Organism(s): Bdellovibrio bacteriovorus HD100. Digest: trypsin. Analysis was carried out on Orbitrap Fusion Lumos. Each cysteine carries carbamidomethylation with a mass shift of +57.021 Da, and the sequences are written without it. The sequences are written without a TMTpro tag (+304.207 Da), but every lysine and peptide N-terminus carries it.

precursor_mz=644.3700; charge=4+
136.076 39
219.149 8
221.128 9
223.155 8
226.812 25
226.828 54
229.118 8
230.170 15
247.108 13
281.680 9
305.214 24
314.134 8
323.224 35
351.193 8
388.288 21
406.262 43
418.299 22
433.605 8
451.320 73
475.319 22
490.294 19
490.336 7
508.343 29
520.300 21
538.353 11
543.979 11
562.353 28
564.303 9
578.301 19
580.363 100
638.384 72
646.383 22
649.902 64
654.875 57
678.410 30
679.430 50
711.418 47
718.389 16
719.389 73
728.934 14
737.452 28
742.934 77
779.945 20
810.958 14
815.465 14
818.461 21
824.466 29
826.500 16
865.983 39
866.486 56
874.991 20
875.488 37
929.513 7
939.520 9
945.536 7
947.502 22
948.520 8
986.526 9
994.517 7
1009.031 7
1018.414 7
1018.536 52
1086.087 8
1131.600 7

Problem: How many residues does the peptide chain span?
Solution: It contains 14 residues.

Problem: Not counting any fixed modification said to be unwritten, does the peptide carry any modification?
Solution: No, none to report.

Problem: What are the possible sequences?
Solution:
  LGYVEKGEYTFVEK - 0.99

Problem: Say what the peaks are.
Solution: 136.076 imm Y, 229.118 internal VE, 281.680 y2-H2O++, 305.214 intact tag, 418.299 b1, 451.320 y1, 475.319 b2, 562.353 y2-H2O, 580.363 y2, 638.384 b3, 649.902 b6++, 678.410 b7++, 679.430 y3, 737.452 b4, 742.934 b8++, 815.465 b9-H2O++, 824.466 b9++, 826.500 y4, 865.983 b10-H2O++, 866.486 b5, 874.991 b10++, 875.488 b10++ 13C, 939.520 b11-H2O++, 948.520 b11++

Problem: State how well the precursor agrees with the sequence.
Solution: Using the theoretical m/z of 644.3713, one obtains an error of -2.1 ppm.